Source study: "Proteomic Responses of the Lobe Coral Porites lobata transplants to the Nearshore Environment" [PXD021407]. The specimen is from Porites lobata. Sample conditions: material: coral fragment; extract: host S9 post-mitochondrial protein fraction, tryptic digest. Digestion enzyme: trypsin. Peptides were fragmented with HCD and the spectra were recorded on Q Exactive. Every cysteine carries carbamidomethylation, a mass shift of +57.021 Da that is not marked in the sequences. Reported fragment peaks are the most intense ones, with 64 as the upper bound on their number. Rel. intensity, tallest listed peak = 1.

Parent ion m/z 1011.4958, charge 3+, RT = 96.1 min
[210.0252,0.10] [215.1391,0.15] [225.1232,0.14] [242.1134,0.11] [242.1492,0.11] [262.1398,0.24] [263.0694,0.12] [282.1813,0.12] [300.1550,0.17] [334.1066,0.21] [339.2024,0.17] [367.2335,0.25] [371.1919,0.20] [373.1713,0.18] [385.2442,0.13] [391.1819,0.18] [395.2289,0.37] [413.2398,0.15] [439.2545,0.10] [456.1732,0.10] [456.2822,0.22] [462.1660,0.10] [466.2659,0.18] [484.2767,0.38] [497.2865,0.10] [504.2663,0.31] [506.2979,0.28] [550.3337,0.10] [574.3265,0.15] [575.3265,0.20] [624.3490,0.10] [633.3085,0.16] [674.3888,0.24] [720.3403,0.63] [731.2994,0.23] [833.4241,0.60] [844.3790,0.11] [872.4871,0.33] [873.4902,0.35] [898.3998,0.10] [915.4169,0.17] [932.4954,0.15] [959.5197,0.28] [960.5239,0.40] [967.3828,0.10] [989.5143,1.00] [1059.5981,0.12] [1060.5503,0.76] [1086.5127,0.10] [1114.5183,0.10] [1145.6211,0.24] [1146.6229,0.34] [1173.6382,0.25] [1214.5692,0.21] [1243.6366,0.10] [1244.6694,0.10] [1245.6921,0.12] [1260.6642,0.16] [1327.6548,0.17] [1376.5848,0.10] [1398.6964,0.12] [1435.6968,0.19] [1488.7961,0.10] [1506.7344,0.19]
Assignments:
y2 +DK 262.1398
y3 +E 391.1819
y4 +L 504.2663
y5 +E 633.3085
y6 +S 720.3403
y7 +I 833.4241
y8 +V 932.4954
y9 +G 989.5143
y10 +A 1060.5503
y11 +L 1173.6382
y13 +DM(+15.99) 1435.6968
y14 +A 1506.7344
b3 +ELG 300.1550
b4 +L 413.2398
b5 +A 484.2767
b10 1086.5127
b11 +Q 1214.5692
b12 +L 1327.6548
b13 +A 1398.6964
y3-H2O 373.1713
b2-H2O 225.1232
b4-H2O 395.2289
b5-H2O 466.2659
a2 215.1391
a4 385.2442
a5 456.2822
internal QL 242.1492
internal DM(+15.99) 263.0694
internal LAP 282.1813
internal ADM(+15.99) 334.1066
internal GLAP 339.2024
internal PEDN 456.1732
internal QADM(+15.99) 462.1660
internal PEDNFQ 731.2994
Rank 1: ELGLAPEDNFQLAQADM(+15.99)LAGVISELEDK, 99%
PTMs: oxidation on M17 | Elemental formula: C131H210N32O48S | Calculated mass: 3031.4696 Da | Error: -1.3 ppm | Share of listed intensity explained: 62% | Cleavages seen: 19 of 27 | Protein match: glutathione transferase (PLOB_00030717, A0ABN8RZH2) | Location: 229-256 | Species: Porites lobata